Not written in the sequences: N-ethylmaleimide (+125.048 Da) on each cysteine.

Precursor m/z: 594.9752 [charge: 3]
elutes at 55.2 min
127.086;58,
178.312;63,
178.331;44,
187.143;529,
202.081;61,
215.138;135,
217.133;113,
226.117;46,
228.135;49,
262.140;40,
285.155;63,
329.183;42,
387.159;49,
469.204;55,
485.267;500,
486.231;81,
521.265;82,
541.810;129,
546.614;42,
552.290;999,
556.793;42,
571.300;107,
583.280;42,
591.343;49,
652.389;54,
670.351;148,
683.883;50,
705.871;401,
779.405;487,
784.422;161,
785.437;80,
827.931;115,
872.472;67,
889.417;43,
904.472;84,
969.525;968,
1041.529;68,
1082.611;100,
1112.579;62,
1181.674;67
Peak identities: 262.140 y2+ +DK, 904.472 y9+, 1041.529 y10+ +H, 521.265 y10++, 1112.579 y11+ +A, 556.793 y11++, 670.351 y13++ +NI, 705.871 y14++ +A, 779.405 y15++ +F, 827.931 y16++ +P, 552.290 y16+++, 571.300 y17+++ +G, 226.117 b3+ +AGP
Proposed peptides:
  AGPFANIAHGNSSILADK (strong)
Modified residues: none; Mass error: -1.3 ppm; Intensity explained: 42%; Bonds covered: 9 of 17; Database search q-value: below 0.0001; Specificity: one end was not made by the enzyme; Stretches of unproven order: N6-I7, G10-A16, D17-K18

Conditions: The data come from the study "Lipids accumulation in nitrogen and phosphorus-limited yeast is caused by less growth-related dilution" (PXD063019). The study covers Yarrowia lipolytica and Rhodotorula toruloides. Recorded for this sample: strain: IFO0880; material: cells; method: label-free data-dependent acquisition, Orbitrap Fusion Lumos. Protease for the digest: trypsin. These are HCD spectra.